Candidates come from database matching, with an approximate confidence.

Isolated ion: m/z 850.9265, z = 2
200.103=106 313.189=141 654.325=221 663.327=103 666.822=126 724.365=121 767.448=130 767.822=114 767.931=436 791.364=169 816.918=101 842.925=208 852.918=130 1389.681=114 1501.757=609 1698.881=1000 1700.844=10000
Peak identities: 1700.844 [precursor] | 1501.757 [y15] | 313.189 [b3] | 724.365 [b8] | 200.103 [b2]
First choice: AQIGGPEAGK[hydroxyisobutyryl]SEQSGAK (0.25) / AQIGGPEAGKSEQSGAK[hydroxyisobutyryl] (0.10)
Too few site-determining ions to place the modification firmly.
Measured neutral mass: 1699.838 Da

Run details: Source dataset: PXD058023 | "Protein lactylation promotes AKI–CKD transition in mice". The sample was obtained from Mus musculus. Sample details: material: kidney. Digestion enzyme: trypsin. Data were collected on timsTOF Pro. Fragment peaks have been charge-reduced to 1+ wherever their charge could be determined.